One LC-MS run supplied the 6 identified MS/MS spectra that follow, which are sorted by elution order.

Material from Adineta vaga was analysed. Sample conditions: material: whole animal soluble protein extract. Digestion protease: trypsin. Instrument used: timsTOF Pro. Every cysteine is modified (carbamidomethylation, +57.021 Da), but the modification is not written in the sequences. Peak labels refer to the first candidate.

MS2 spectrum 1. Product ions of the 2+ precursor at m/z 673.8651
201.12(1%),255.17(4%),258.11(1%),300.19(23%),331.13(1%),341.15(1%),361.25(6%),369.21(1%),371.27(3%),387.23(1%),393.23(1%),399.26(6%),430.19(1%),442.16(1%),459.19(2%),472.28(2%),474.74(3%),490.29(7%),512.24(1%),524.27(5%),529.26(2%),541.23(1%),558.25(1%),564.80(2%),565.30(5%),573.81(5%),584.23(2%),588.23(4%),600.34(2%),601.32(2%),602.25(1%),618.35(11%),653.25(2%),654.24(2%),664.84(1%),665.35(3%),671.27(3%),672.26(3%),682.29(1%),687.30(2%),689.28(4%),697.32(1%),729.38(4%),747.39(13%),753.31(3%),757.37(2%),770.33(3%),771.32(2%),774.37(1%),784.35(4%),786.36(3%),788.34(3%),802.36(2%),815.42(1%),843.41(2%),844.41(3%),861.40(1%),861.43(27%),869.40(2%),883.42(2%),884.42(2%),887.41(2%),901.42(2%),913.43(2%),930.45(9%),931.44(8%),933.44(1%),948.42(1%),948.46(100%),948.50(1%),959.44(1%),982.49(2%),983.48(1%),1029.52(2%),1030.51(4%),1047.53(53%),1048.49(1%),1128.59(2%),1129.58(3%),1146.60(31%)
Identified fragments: 361.25 -> y3 | 490.29 -> y4 | 618.35 -> y5 | 747.39 -> y6 | 861.43 -> y7 | 948.46 -> y8 | 474.74 -> y8²⁺ | 1047.53 -> y9 | 524.27 -> y9²⁺ | 1146.60 -> y10 | 573.81 -> y10²⁺ | 201.12 -> b2 | 300.19 -> b3 | 399.26 -> b4 | 600.34 -> b6 | 729.38 -> b7 | 472.28 -> y4-H2O | 601.32 -> y5-NH3 | 843.41 -> y7-H2O | 844.41 -> y7-NH3 | 930.45 -> y8-H2O | 931.44 -> y8-NH3 | 1029.52 -> y9-H2O | 1030.51 -> y9-NH3 | 1128.59 -> y10-H2O | 1129.58 -> y10-NH3 | 564.80 -> y10-H2O²⁺ | 565.30 -> y10-NH3²⁺ | 371.27 -> a4 | 665.35 -> precursor-NH3²⁺ | 258.11 -> int(EQ) | 331.13 -> int(SNE) | 430.19 -> int(VSNE) | 459.19 -> int(SNEQ)
Call: SIVVSNEQETIK
Confidence: 0.99
Modifications: none

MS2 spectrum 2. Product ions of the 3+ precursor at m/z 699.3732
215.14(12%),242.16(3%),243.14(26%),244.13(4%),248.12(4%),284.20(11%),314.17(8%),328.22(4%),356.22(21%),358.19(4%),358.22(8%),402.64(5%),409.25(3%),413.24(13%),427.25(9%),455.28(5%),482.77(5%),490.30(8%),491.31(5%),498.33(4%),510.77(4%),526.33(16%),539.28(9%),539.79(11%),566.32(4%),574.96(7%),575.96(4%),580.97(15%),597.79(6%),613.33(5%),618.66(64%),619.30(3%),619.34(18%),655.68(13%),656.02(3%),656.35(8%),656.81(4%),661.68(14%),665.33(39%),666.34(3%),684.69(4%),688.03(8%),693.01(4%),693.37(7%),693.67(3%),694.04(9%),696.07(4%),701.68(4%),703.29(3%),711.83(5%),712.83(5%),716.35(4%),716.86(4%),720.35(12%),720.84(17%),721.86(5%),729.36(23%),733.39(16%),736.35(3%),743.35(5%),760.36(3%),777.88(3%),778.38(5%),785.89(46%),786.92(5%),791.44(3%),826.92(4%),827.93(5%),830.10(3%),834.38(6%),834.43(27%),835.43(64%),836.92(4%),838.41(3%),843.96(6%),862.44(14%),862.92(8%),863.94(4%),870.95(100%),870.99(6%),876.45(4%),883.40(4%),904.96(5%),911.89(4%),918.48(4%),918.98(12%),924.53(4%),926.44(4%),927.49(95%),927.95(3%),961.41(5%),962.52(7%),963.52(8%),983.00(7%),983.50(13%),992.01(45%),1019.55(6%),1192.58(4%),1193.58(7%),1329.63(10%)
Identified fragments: 490.30 -> y4 | 619.34 -> y5 | 733.39 -> y6 | 834.43 -> y7 | 962.52 -> y8 | 539.28 -> y9²⁺ | 1192.58 -> y10 | 1329.63 -> y11 | 665.33 -> y11²⁺ | 729.36 -> y12²⁺ | 785.89 -> y13²⁺ | 835.43 -> y14²⁺ | 870.95 -> y15²⁺ | 580.97 -> y15³⁺ | 927.49 -> y16²⁺ | 618.66 -> y16³⁺ | 992.01 -> y17²⁺ | 661.68 -> y17³⁺ | 243.14 -> b2 | 356.22 -> b3 | 427.25 -> b4 | 526.33 -> b5 | 1019.55 -> b9 | 904.96 -> b16²⁺ | 716.35 -> y6-NH3 | 358.19 -> y6-H2O²⁺ | 656.81 -> y11-NH3²⁺ | 720.35 -> y12-H2O²⁺ | 720.84 -> y12-NH3²⁺ | 826.92 -> y14-NH3²⁺ | 862.44 -> y15-NH3²⁺ | 918.48 -> y16-H2O²⁺ | 918.98 -> y16-NH3²⁺ | 983.00 -> y17-H2O²⁺ | 983.50 -> y17-NH3²⁺ | 409.25 -> b4-H2O | 215.14 -> a2 | 328.22 -> a3 | 498.33 -> a5 | 693.37 -> precursor-H2O³⁺ | 284.20 -> int(IAV) | 314.17 -> int(EIA) | 413.24 -> int(EIAV) | 963.52 -> y8 iso1
Call: IEIAVLQHDDKTNETTIR
Confidence: 0.99
Modifications: none

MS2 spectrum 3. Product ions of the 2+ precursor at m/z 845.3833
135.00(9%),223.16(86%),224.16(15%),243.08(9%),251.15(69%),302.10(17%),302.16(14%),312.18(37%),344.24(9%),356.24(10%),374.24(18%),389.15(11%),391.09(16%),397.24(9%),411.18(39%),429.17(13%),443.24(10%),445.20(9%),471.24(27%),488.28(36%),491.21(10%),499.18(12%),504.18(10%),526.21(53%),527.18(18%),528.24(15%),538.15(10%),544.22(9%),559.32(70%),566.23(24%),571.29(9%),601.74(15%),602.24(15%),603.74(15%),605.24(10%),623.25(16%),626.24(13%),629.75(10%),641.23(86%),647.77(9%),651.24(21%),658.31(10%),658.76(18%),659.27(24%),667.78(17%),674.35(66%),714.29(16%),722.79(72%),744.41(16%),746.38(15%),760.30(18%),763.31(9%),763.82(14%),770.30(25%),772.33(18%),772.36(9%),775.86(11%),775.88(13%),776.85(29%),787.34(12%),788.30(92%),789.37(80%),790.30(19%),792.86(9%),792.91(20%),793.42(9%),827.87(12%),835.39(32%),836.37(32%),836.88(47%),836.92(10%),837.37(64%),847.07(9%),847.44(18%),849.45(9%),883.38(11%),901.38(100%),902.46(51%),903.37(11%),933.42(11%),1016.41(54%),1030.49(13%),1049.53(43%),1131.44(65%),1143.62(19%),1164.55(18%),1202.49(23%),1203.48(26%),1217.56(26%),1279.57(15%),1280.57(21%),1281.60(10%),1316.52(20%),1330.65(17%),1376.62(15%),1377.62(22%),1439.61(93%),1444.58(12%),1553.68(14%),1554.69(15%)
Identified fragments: 374.24 -> y3 | 488.28 -> y4 | 559.32 -> y5 | 674.35 -> y6 | 789.37 -> y7 | 902.46 -> y8 | 1049.53 -> y9 | 1164.55 -> y10 | 1279.57 -> y11 | 1439.61 -> y12 | 776.85 -> y13²⁺ | 251.15 -> b2 | 411.18 -> b3 | 526.21 -> b4 | 641.23 -> b5 | 788.30 -> b6 | 901.38 -> b7 | 1016.41 -> b8 | 1131.44 -> b9 | 566.23 -> b9²⁺ | 1202.49 -> b10 | 601.74 -> b10²⁺ | 1316.52 -> b11 | 658.76 -> b11²⁺ | 1444.58 -> b12 | 722.79 -> b12²⁺ | 772.33 -> b13²⁺ | 772.36 -> y7-NH3 | 770.30 -> b6-H2O | 883.38 -> b7-H2O | 714.29 -> b12-NH3²⁺ | 763.31 -> b13-H2O²⁺ | 763.82 -> b13-NH3²⁺ | 223.16 -> a2 | 760.30 -> a6 | 836.37 -> precursor-H2O²⁺ | 302.10 -> int(DDA) | 389.15 -> int(ICD) | 391.09 -> int(CDD) | 429.17 -> int(DANQ) | 491.21 -> int(DDFI) | 504.18 -> int(ICDD) | 602.24 -> b10²⁺ iso1 | 659.27 -> b11²⁺ iso1 | 836.88 -> precursor-H2O²⁺ iso1 | 1280.57 -> y11 iso1
Call: HICDDFIDDANQVK
Confidence: 0.99
Modifications: only the fixed ones

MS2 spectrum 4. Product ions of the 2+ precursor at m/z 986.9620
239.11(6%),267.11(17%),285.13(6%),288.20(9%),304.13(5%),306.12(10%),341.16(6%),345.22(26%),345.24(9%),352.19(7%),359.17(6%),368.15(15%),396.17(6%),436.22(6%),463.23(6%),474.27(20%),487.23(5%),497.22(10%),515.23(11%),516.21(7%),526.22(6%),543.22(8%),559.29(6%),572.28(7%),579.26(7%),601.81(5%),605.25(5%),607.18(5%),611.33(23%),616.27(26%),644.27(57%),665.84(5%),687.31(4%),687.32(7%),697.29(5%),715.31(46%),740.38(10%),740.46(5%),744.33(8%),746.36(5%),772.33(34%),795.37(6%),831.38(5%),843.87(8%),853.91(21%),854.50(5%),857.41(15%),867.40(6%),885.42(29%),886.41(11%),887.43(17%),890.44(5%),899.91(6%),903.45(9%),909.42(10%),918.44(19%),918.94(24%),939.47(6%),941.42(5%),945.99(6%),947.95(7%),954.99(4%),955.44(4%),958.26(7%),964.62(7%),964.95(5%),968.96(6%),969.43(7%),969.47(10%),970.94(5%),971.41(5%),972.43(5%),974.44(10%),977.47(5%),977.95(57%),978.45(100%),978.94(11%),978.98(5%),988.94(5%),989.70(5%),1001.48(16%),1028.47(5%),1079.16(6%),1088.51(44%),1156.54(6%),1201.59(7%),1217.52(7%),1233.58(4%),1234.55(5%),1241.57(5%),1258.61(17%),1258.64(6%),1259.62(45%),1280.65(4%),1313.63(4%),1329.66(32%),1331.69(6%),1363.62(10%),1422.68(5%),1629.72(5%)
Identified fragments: 288.20 -> y2 | 345.22 -> y3 | 474.27 -> y4 | 611.33 -> y5 | 740.38 -> y6 | 887.43 -> y7 | 1001.48 -> y8 | 1088.51 -> y9 | 1201.59 -> y10 | 1258.61 -> y11 | 1329.66 -> y12 | 853.91 -> y15²⁺ | 918.44 -> y16²⁺ | 267.11 -> b2 | 368.15 -> b3 | 515.23 -> b4 | 644.27 -> b5 | 715.31 -> b6 | 772.33 -> b7 | 885.42 -> b8 | 972.43 -> b9 | 1233.58 -> b11 | 899.91 -> b16²⁺ | 1241.57 -> y11-NH3 | 909.42 -> y16-H2O²⁺ | 497.22 -> b4-H2O | 697.29 -> b6-H2O | 867.40 -> b8-H2O | 239.11 -> a2 | 487.23 -> a4 | 616.27 -> a5 | 687.31 -> a6 | 744.33 -> a7 | 857.41 -> a8 | 977.95 -> precursor-H2O²⁺ | 978.45 -> precursor-NH3²⁺ | 918.94 -> y16²⁺ iso1
Call: HETFEAGLSNFEHEGIR
Confidence: 0.99
Modifications: none

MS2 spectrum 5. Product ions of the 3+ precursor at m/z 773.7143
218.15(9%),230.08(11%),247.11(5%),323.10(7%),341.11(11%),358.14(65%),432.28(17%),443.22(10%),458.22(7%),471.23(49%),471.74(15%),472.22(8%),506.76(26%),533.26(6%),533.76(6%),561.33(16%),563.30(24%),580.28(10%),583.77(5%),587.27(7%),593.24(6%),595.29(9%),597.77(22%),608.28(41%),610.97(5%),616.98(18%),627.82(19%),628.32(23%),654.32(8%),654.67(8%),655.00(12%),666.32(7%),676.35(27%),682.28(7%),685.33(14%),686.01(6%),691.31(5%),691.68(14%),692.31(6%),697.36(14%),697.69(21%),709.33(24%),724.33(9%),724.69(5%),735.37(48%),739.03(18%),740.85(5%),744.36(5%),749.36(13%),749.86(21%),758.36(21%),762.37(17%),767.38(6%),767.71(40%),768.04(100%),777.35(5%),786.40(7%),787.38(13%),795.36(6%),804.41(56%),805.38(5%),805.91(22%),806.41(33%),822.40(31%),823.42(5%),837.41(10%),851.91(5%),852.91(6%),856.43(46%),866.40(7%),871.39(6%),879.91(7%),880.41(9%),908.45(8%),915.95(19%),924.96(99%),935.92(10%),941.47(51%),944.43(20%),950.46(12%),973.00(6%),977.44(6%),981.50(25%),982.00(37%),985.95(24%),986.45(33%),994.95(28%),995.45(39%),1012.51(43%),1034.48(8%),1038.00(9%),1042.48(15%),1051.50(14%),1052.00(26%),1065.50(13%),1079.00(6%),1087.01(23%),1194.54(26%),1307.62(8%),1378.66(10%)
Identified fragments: 218.15 -> y2 | 432.28 -> y4 | 561.33 -> y5 | 676.35 -> y6 | 804.41 -> y7 | 941.47 -> y8 | 471.23 -> y8²⁺ | 1012.51 -> y9 | 506.76 -> y9²⁺ | 563.30 -> y10²⁺ | 627.82 -> y11²⁺ | 685.33 -> y12²⁺ | 749.36 -> y13²⁺ | 805.91 -> y14²⁺ | 856.43 -> y15²⁺ | 924.96 -> y16²⁺ | 981.50 -> y17²⁺ | 654.67 -> y17³⁺ | 697.36 -> y18³⁺ | 735.37 -> y19³⁺ | 230.08 -> b2 | 358.14 -> b3 | 608.28 -> b5 | 709.33 -> b6 | 950.46 -> b8 | 1065.50 -> b9 | 533.26 -> b9²⁺ | 1194.54 -> b10 | 597.77 -> b10²⁺ | 1307.62 -> b11 | 654.32 -> b11²⁺ | 1378.66 -> b12 | 758.36 -> b13²⁺ | 879.91 -> b15²⁺ | 944.43 -> b16²⁺ | 994.95 -> b17²⁺ | 1051.50 -> b18²⁺ | 1087.01 -> b19²⁺ | 786.40 -> y7-H2O | 787.38 -> y7-NH3 | 740.85 -> y13-NH3²⁺ | 915.95 -> y16-H2O²⁺ | 973.00 -> y17-NH3²⁺ | 341.11 -> b3-NH3 | 691.31 -> b6-H2O | 805.38 -> b7-NH3 | 871.39 -> b15-NH3²⁺ | 935.92 -> b16-NH3²⁺ | 985.95 -> b17-H2O²⁺ | 986.45 -> b17-NH3²⁺ | 1042.48 -> b18-H2O²⁺ | 580.28 -> a5 | 767.71 -> precursor-H2O³⁺ | 768.04 -> precursor-NH3³⁺ | 458.22 -> int(TLQD) | 533.76 -> b9²⁺ iso1 | 628.32 -> y11²⁺ iso1 | 655.00 -> y17³⁺ iso1 | 697.69 -> y18³⁺ iso1 | 749.86 -> y13²⁺ iso1 | 806.41 -> y14²⁺ iso1 | 880.41 -> b15²⁺ iso1 | 982.00 -> y17²⁺ iso1 | 995.45 -> b17²⁺ iso1 | 1052.00 -> b18²⁺ iso1
Call: DNQIHTLQDEIAHQDETIAK
Confidence: 0.99
Modifications: none

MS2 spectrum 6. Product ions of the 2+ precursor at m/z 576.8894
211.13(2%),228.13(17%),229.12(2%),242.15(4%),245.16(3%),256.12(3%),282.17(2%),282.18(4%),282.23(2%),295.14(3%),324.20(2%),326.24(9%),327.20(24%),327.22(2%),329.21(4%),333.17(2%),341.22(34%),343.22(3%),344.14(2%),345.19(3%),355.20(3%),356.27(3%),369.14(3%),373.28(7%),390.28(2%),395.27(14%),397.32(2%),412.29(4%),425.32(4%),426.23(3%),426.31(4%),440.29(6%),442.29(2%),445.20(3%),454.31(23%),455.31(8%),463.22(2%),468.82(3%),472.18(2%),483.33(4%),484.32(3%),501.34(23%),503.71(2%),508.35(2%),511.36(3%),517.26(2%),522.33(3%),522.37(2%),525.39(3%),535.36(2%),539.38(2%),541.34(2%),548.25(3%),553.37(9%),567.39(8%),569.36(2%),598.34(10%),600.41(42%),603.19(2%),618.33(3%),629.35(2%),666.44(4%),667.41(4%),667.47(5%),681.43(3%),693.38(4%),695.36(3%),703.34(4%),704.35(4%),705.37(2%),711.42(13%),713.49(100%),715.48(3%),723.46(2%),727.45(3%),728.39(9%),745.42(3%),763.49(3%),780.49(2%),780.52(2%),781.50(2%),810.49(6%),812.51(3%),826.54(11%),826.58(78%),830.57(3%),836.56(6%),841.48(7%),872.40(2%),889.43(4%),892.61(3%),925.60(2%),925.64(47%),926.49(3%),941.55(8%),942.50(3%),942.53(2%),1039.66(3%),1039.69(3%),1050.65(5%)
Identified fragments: 373.28 -> y3 | 501.34 -> y4 | 600.41 -> y5 | 713.49 -> y6 | 826.58 -> y7 | 925.64 -> y8 | 1039.69 -> y9 | 228.13 -> b2 | 327.20 -> b3 | 440.29 -> b4 | 553.37 -> b5 | 483.33 -> y4-H2O | 484.32 -> y4-NH3 | 535.36 -> b5-H2O | 326.24 -> int(VIL) | 341.22 -> int(LVQ)
Call: LNVILVQILK
Confidence: 0.99
Modifications: none